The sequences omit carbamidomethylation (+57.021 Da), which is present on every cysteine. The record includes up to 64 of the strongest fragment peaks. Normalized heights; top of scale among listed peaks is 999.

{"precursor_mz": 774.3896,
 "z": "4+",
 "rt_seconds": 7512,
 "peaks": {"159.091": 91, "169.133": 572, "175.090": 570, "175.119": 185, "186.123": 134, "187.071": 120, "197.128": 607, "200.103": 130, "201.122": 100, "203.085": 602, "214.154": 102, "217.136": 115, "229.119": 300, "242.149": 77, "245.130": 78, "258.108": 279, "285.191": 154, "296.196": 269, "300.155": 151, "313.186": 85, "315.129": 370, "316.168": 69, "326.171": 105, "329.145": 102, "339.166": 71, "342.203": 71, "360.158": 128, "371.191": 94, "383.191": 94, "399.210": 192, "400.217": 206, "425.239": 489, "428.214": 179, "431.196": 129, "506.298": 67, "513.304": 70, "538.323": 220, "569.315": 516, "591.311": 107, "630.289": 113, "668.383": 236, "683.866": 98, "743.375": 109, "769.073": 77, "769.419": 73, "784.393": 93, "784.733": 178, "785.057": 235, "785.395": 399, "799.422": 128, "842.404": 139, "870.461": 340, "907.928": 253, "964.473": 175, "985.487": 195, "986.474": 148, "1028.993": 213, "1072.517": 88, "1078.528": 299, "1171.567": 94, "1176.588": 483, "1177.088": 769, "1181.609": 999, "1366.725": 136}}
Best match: AMLDAAGIPVVEIMDSDGKPVDAMVGISHR, 0.99
Modifications: none; Calculated mass: 3093.5297 Da; Share of listed intensity explained: 85%; Bond coverage: 19 of 29; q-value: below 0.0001; Protein: Transcriptional regulator, LacI family (SPO3684, Q5LM80)
Explained peaks:
m/z 169.133: int(PV-CO)
m/z 175.090: a2
m/z 175.119: y1
m/z 186.123: int(GK)
m/z 187.071: int(DA)
m/z 197.128: int(PV)
m/z 200.103: int(AAG)
m/z 201.122: int(IS)
m/z 203.085: b2
m/z 217.136: int(ML-CO)
m/z 229.119: int(LD)
m/z 242.149: int(AGI)
m/z 245.130: int(ML)
m/z 258.108: int(DAA)
m/z 296.196: int(PVV)
m/z 300.155: int(LDA)
m/z 313.186: int(AAGI)
m/z 315.129: int(DAAG)
m/z 316.168: b3
m/z 342.203: int(VEI)
m/z 360.158: int(MLD)
m/z 371.191: int(LDAA)
m/z 383.191: int(PVDA)
m/z 399.210: y3
m/z 400.217: y7++
m/z 425.239: int(PVVE)
m/z 431.196: b4
m/z 538.323: int(PVVEI)
m/z 569.315: y5
m/z 591.311: y11++
m/z 630.289: b7
m/z 668.383: y6
m/z 683.866: y13++
m/z 743.375: b8
m/z 784.733: y22+++
m/z 799.422: y7
m/z 842.404: y16++
m/z 870.461: y8
m/z 907.928: y17++
m/z 964.473: y18++
m/z 985.487: y9
m/z 1028.993: y19++
m/z 1078.528: y20++
m/z 1176.588: y22++
m/z 1177.088: y22++ M+1
m/z 1181.609: y11
m/z 1366.725: y13

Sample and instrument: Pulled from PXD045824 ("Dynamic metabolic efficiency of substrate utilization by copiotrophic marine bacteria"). Organisms in this study: Alteromonas macleodii and Ruegeria pomeroyi DSS-3. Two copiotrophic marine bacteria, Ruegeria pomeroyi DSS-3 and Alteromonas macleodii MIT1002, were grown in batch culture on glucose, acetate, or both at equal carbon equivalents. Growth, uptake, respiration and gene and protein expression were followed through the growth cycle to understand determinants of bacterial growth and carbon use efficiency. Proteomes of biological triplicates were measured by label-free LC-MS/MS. Proteins were digested with trypsin. Data acquired on Orbitrap Fusion.